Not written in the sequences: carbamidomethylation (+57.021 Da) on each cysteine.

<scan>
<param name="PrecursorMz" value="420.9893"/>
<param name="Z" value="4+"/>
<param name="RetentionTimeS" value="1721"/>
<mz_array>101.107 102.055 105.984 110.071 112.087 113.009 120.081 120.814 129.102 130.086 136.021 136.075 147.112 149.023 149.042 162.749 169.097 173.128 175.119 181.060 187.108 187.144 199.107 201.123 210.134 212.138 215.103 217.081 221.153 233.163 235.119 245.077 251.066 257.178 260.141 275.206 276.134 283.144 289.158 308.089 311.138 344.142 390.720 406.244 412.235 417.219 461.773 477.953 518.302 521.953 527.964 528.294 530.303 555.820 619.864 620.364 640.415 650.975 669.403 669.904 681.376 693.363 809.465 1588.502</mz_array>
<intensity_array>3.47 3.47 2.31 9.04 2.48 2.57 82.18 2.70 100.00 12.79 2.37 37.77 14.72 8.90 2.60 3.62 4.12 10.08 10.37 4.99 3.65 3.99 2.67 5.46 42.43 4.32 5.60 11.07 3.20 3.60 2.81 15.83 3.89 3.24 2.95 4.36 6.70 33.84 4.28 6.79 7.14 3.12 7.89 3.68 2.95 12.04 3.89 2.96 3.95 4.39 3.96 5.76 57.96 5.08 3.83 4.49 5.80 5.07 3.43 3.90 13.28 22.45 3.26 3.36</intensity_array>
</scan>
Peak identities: [(147.112, "y1 +K"), (275.206, "y2 +K"), (406.244, "y3 +M"), (681.376, "y5 +FQ"), (809.465, "y6 +K"), (461.773, "y7++ +I"), (555.820, "y9++ +ST"), (619.864, "y10++ +K"), (669.403, "y11++ +V"), (527.964, "y13+++ +DE"), (215.103, "b2 +VD"), (344.142, "b3 +E"), (129.102, "y1-H2O"), (130.086, "y1-NH3"), (187.108, "a2"), (101.107, "imm. K"), (102.055, "imm. E"), (120.081, "imm. F"), (528.294, "y13+++ isotope"), (620.364, "y10++ isotope"), (669.904, "y11++ isotope")]
Top candidate: VDEVKSTIKFQMKK
ID confidence: 99%
Formula: C75H129N19O22S; Matched intensity: 42%; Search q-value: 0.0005; Protein's organism: Homo sapiens; Measured neutral mass: 1679.928 Da

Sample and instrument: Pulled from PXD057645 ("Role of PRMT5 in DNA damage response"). The sample is from Homo sapiens. Digest: trypsin. Which instrument and fragmentation? Orbitrap Exploris 240 and HCD.